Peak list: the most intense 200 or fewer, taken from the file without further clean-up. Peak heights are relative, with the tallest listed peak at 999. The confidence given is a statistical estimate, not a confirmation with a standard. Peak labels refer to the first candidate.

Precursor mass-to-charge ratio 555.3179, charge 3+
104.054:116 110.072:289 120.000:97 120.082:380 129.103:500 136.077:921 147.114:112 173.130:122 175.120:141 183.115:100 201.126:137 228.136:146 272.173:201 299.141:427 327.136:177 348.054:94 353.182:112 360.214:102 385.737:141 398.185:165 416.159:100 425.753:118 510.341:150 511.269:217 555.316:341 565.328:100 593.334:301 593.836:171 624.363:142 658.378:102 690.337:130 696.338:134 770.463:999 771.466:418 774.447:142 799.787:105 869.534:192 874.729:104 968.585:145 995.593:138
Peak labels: 110.07 (H immonium), 129.10 (y1-H2O), 136.08 (Y immonium), 147.11 (y1), 228.14 (LN internal), 299.14 (a2), 327.14 (b2), 385.74 (y6^2+), 398.19 (PYH internal), 510.34 (y4), 511.27 (PYHI internal), 555.32 (p^3+), 696.34 (b6), 770.46 (y6), 771.47 (y6 13C), 869.53 (y7), 968.59 (y8)
Proposed peptide: YYLNAAVVPYHILK 0.90
Modifications: none
Molecular formula: C82H122N18O19
Precursor mass error: +11.1 ppm
Matched intensity: 63%
Bond coverage: 6 of 13
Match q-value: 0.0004
Organism: Acididesulfobacillus acetoxydans
Residues whose order the peaks leave open: L3-A6, P9-Y10, H11-L13

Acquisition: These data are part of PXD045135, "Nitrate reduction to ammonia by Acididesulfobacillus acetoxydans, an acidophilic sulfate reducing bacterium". The sample was sourced from Acididesulfobacillus acetoxydans. The protein sample was treated with trypsin for digestion. The instrument in this experiment was Orbitrap Exploris 480; ions were fragmented by HCD.